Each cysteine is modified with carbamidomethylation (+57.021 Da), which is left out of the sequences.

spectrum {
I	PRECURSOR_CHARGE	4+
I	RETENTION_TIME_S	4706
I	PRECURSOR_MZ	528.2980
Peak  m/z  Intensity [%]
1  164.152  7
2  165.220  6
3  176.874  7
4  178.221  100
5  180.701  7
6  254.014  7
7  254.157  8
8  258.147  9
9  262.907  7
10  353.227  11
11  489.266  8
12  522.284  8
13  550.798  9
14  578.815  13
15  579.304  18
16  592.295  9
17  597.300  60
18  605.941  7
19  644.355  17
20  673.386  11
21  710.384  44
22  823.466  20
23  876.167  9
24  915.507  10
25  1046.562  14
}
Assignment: RPVEDLILQMK[GG]ALNVEK (99%)
Modifications: a diglycine remnant of ubiquitin on K11 | Molecular formula: C92H160N26O28S | Calculated monoisotopic mass: 2109.1616 Da | Mass error: +0.6 ppm | Protein match: Probable ATP-dependent RNA helicase DHX37 (DHX37, Q8IY37) | Organism: Homo sapiens
Peak annotations:
254.16  b2
258.15  y2-18
353.23  b3
489.27  y4
578.82  y9-18^2
579.30  y9-17^2
597.30  b5
644.36  y10^2
673.39  y6
710.38  b6
823.47  b7
1046.56  y8

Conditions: Organism: Homo sapiens. Sample conditions: strain: HEK293T; material: cells; genotype: mysterin RING finger mutant (H4014N) overexpression; extract: K-ε-GG ubiquitin remnant peptide enrichment. The proteins had been digested by trypsin. Precursors were fragmented using HCD; instrument: Orbitrap Fusion Lumos.